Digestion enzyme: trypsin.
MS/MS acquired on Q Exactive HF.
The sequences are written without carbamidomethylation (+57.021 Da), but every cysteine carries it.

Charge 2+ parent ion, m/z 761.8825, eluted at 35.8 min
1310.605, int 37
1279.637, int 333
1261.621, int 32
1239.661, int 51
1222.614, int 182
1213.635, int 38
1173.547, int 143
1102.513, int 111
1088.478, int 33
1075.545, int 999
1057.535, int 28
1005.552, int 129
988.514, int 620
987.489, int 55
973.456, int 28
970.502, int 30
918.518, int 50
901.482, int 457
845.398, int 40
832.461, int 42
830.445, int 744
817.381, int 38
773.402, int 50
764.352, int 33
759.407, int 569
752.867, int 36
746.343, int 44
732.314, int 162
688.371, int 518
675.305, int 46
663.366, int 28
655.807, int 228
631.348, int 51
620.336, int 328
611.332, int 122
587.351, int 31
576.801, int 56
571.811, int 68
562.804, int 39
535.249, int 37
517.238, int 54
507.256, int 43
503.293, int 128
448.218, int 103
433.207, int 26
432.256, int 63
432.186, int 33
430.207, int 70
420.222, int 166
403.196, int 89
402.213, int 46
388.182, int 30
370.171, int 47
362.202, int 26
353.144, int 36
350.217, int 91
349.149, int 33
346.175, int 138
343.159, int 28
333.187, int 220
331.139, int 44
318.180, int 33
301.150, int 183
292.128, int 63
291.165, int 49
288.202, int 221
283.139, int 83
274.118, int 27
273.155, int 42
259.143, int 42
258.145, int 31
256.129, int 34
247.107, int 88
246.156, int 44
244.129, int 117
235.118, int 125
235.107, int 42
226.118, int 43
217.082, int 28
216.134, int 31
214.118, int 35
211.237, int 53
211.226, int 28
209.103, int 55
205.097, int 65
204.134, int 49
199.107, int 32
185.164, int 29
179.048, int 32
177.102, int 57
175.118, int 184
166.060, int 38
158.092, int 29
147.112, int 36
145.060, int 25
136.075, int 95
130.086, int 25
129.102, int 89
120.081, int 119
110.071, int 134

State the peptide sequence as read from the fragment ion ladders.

Neutral precursor mass: 1521.750 Da, from m/z 761.8825 at charge 2+.

We read the y series from the C-terminus, starting from water plus a proton (19.018):
y1 175.118: +156.100 = R
y2 246.156: +71.038 = A
y3 333.187: +87.031 = S
y4 432.256: +99.069 = V
y5 503.293: +71.037 = A
y6 631.348: +128.055 = Q
y7 688.371: +57.023 = G
y8 759.407: +71.036 = A
y9 830.445: +71.038 = A
y10 901.482: +71.037 = A
y11 988.514: +87.032 = S
y12 1075.545: +87.031 = S
y13 1222.614: +147.069 = F
y14 1279.637: +57.023 = G
Step from the last y ion to MH+: 243.12 = maybe D + K, or G + W, or R + S; order not shown

We read the b series from the N-terminus, starting from a proton (1.007):
b2 145.060: +144.053 = maybe G + S; order not shown
b3 244.129: +99.069 = V
b4 301.150: +57.021 = G
b5 448.218: +147.068 = F
b6 535.249: +87.031 = S
b(n) 764.352: +229.103 = maybe Q + T; order not shown

Combined: [144.053 Da]VGFSSAAAGQAVSAR. These steps give only the mass of each gap.

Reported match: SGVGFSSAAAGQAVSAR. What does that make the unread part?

Gap 144.053 -> SG (144.053)
Total: 1521.754 Da calculated, 1521.750 Da from the precursor.

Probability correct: 99%
Peak labels:
y1	175.118
y2	246.156
y3	333.187
y4	432.256
y5	503.293
y6	631.348
y7	688.371
y8	759.407
y9	830.445
y10	901.482
y11	988.514
y12	1075.545
y13	1222.614
y14	1279.637
b2	145.060
b3	244.129
b4	301.150
b5	448.218
b6	535.249
b9	764.352
y1-NH3	158.092
y11-H2O	970.502
y12-H2O	1057.535
y14-H2O	1261.621
b3-H2O	226.118
b4-H2O	283.139
b5-H2O	430.207
b6-H2O	517.238
b8-H2O	675.305
b9-H2O	746.343
b10-H2O	817.381
b14-NH3	1173.547
a3	216.134
a4	273.155
a5	420.222
a6	507.256
int. GF-CO	177.102
int. GF	205.097
int. GVG	214.118
int. FS	235.107
int. AVS	258.145
int. GFS-H2O	274.118
int. GFS	292.128
imm(F)	120.081